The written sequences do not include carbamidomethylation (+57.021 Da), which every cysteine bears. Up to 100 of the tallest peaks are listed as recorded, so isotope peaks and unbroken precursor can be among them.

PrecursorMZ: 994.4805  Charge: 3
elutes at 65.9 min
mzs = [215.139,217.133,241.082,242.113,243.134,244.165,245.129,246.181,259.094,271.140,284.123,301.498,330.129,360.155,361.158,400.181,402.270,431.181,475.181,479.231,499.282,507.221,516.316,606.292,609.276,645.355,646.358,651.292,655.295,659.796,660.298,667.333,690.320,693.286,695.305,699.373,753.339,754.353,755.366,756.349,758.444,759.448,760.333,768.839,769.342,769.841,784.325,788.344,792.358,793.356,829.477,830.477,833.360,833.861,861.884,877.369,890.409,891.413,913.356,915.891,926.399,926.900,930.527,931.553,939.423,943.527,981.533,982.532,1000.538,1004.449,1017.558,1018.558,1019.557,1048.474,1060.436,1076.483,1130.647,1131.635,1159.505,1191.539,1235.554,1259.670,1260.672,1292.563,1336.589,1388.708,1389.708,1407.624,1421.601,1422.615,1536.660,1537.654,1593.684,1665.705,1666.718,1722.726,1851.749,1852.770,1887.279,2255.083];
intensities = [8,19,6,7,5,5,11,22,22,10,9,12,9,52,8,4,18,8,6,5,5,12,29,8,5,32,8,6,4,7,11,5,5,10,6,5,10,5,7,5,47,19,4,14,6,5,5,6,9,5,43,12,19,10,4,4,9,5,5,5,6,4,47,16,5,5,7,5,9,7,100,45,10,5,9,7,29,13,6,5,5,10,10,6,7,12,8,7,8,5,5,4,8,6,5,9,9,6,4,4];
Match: ADPFDFVFHGGSGSTAEEISTALENGVVK - 99%
Formula: C132H197N33O46 | Share of listed intensity explained: 70% | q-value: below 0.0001 | Neutral mass: 2980.420 Da
Interpreted peaks:
* 246.181 = y2
* 402.270 = y4
* 516.316 = y5
* 645.355 = y6
* 758.444 = y7
* 829.477 = y8
* 930.527 = y9
* 1017.558 = y10
* 1130.647 = y11
* 1259.670 = y12
* 1388.708 = y13
* 284.123 = b3
* 693.286 = b6
* 792.358 = b7
* 939.423 = b8
* 1076.483 = b9
* 1421.601 = b14
* 1593.684 = b16
* 1722.726 = b17
* 861.884 = b17++
* 1851.749 = b18
* 926.399 = b18++
* 499.282 = y5-NH3
* 1000.538 = y10-NH3
* 788.344 = b16-H2O++
* 215.139 = int EI-CO
* 217.133 = int PF-CO
* 241.082 = int EE-H2O
* 243.134 = int EI
* 245.129 = int PF
* 259.094 = int EE
* 271.140 = int NGV
* 330.129 = int AEE
* 360.155 = int DPF
* 400.181 = int ENGV
* 475.181 = int DPFD
* 507.221 = int PFDF
* 606.292 = int PFDFV
* 361.158 = int DPF isotope
* 646.358 = y6 isotope
* 759.448 = y7 isotope
* 793.356 = b7 isotope
* 830.477 = y8 isotope
* 926.900 = b18++ isotope
* 1018.558 = y10 isotope
* 1019.557 = y10 2nd isotope
* 1260.672 = y12 isotope
* 1389.708 = y13 isotope
* 1422.615 = b14 isotope

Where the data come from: The origin of the sample is Streptomyces peucetius subsp. caesius. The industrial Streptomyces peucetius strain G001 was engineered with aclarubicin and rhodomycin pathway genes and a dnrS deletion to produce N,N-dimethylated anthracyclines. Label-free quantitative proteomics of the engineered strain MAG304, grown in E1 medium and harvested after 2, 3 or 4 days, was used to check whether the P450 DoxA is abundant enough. Digestion of the proteins employed trypsin. MS/MS on Q Exactive HF, fragmentation by HCD.